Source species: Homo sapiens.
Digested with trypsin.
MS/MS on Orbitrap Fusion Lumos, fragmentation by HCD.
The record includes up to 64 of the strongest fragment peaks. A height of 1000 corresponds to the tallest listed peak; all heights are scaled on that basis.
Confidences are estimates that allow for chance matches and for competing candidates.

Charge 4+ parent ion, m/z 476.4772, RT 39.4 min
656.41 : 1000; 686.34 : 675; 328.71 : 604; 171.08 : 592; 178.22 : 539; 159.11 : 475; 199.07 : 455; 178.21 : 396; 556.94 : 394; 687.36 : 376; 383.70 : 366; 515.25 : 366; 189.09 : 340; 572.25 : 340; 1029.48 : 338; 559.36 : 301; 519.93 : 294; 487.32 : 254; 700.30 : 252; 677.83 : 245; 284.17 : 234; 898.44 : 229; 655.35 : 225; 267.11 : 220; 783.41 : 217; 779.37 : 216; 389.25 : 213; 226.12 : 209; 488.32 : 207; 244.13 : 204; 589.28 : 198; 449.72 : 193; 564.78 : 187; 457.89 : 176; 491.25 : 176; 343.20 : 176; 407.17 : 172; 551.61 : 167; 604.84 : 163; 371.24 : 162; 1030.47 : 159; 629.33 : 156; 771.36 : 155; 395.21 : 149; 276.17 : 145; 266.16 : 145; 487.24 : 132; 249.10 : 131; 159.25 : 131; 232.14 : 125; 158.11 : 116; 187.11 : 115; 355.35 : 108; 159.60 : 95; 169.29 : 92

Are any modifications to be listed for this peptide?
Yes, the peptide is modified: a diglycine remnant of ubiquitin on K12.

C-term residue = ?
Residue: lysine (K).

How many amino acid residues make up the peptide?
15 residues long.

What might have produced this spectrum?
ESESVDKVMDQK[GG]EHK (secure)

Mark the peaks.
284.17 is y2, 655.35 is y4, 783.41 is y5, 898.44 is y6, 449.72 is y6^2, 1029.48 is y7, 515.25 is y7^2, 564.78 is y8^2, 686.34 is y10^2, 457.89 is y10^3, 779.37 is y12^2, 519.93 is y12^3, 266.16 is y2-18, 395.21 is y3-18, 383.70 is y5-17^2, 677.83 is y10-17^2, 199.07 is b2-18, 189.09 is a2, 343.20 is int VDK